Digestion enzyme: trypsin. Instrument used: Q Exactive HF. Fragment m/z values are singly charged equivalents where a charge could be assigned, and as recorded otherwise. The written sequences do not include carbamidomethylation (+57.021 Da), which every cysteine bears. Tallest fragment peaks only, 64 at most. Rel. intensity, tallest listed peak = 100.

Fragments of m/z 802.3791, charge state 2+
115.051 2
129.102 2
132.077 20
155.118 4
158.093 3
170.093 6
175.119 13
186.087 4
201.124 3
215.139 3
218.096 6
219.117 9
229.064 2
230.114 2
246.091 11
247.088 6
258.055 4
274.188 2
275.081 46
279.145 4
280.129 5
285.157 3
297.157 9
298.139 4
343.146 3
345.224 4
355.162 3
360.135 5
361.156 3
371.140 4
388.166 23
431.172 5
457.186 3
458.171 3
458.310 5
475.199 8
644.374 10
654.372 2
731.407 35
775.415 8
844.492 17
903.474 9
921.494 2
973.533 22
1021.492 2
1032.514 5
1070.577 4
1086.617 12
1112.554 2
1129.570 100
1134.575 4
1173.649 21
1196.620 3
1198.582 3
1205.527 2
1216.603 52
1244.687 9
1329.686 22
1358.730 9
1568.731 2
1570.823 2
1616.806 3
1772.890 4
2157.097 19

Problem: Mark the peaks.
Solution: 158.093 y1-NH3, 175.119 y1, 201.124 internal-LS, 247.088 a2, 258.055 b2-NH3, 274.188 y2, 275.081 b2, 343.146 internal-CLS-H2O, 345.224 y3, 355.162 internal-PEQ, 361.156 internal-CLS, 371.140 b3-NH3, 388.166 b3, 457.186 b4-H2O, 458.171 b4-NH3, 458.310 y4, 475.199 b4, 644.374 y6, 775.415 y7, 903.474 y8, 1032.514 y9, 1129.570 y10, 1198.582 y11-H2O, 1216.603 y11, 1329.686 y12

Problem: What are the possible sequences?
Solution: NCLSPEQMGELAVR
How sure: 0.99

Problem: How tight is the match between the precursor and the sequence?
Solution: That is an error of -3.6 ppm, since the calculated m/z is 802.3820.

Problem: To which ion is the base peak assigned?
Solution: m/z 1129.570 is due to y10, that is, the last 10 residues (PEQMGELAVR), charge 1+.